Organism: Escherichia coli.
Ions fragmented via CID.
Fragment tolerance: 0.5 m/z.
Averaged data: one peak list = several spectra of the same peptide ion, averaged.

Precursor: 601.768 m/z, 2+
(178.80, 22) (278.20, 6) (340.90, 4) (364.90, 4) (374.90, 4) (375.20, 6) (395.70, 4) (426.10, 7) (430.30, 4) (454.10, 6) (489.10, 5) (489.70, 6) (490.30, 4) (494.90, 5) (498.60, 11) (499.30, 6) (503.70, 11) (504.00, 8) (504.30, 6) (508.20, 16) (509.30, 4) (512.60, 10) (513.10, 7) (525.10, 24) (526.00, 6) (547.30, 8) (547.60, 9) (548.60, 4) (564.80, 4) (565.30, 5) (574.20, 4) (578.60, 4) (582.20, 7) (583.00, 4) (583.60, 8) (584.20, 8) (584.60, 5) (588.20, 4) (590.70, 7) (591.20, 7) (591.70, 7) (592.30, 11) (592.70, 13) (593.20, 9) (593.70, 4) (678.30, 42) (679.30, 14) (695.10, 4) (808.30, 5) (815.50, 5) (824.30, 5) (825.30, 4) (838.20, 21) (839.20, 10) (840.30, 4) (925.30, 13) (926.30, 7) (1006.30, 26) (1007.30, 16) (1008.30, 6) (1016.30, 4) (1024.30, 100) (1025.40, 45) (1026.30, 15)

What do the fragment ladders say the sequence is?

The precursor's neutral mass is 1201.521 Da, given m/z 601.768 and charge 2+.

y series, read from the C-terminus, starting from water plus a proton (19.018):
y? 178.80: +159.78 = maybe C + G; order not shown
y? 278.20: +99.40 = V
y? 364.90: +86.70 = S
y? 525.10: +160.20 = maybe C + G; order not shown
y? 695.10: +170.00 = maybe A + V, or G + L/I; order not shown
y? 808.30: +113.20 = L/I
Subtract the last y ion from the whole peptide (MH+): 394.23 = an unassigned stretch

From a start of one proton (1.007), the b ions read from the N-terminal end:
b? 508.20: +507.19 = an unassigned stretch
b? 565.30: +57.10 = G
b? 678.30: +113.00 = L/I
b? 838.20: +159.90 = maybe C + G; order not shown
b? 925.30: +87.10 = S
b? 1024.30: +99.00 = V
MH+ less water exceeds the last b ion by 160.22, corresponding to maybe C + G; order not shown

The steps fix [394.23 Da]LGL[159.90 Da]SV[159.78 Da], where a mass stands for residues that they leave open. Any L could be I.

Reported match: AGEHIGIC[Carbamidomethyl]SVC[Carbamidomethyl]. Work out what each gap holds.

The gap of 394.23 is AGEH, calculated 394.160.
The gap of 159.90 is C[Carbamidomethyl], calculated 160.031.
The gap of 159.78 is C[Carbamidomethyl], calculated 160.031.
Its calculated mass is 1201.522 Da, and the precursor gives 1201.521.

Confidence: confident, 99%
Ions assigned: 1024.30 = b10 | 1025.40 = b10 M+1 | 678.30 = b7 | 1006.30 = b10-H2O | 525.10 = y4 | 178.80 = y1 | 838.20 = b8 | 1007.30 = b10-H2O M+1 | 508.20 = b5 | 679.30 = b7 M+1 | 592.70 = prec-H2O^2 | 925.30 = b9 | 839.20 = b8 M+1 | 512.60 = b10^2 | 547.30 = b6-H2O | 926.30 = b9 M+1 | 526.00 = y4 M+1 | 278.20 = y2 | 565.30 = b6 | 808.30 = y7 | 695.10 = y6 | 364.90 = y3 | 509.30 = b5 M+1